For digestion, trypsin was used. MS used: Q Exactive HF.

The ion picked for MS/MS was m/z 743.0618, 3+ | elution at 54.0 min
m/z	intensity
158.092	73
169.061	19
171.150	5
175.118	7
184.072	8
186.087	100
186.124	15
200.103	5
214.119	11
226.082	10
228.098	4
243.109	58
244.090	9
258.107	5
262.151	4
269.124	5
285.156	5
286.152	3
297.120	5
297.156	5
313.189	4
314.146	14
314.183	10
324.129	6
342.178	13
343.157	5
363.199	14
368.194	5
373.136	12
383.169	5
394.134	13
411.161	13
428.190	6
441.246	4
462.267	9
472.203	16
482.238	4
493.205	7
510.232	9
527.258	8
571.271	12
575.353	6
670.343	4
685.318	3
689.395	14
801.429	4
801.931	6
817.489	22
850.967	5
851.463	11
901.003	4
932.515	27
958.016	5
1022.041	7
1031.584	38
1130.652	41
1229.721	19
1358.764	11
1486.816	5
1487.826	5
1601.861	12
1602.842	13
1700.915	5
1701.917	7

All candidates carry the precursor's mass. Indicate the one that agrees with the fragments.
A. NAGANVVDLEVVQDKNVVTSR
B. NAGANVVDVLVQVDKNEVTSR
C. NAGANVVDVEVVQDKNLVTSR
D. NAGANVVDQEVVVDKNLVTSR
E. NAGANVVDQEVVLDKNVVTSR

Answer D: NAGANVVDQEVVVDKNLVTSR. The counts of b and y ions that match are 14 for A, 14 for B, 18 for C, 22 for D and 18 for E.

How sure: high, 99%
Marked peaks:
175.118	y1
262.151	y2
363.199	y3
462.267	y4
575.353	y5
689.395	y6
817.489	y7
932.515	y8
1031.584	y9
1130.652	y10
1229.721	y11
1358.764	y12
1486.816	y13
1601.861	y14
801.429	y14 2+
1700.915	y15
850.967	y15 2+
186.087	b2
243.109	b3
314.146	b4
428.190	b5
527.258	b6
169.061	b2-NH3
226.082	b3-NH3
297.120	b4-NH3
411.161	b5-NH3
510.232	b6-NH3
158.092	a2
286.152	a4
186.124	int NV-CO
200.103	int AGA
214.119	int NV
258.107	int QE
285.156	int ANV
313.189	int NVV
342.178	int GANV
373.136	int DQE
472.203	int VDQE
801.931	y14 2+ M+1
1487.826	y13 M+1
1701.917	y15 M+1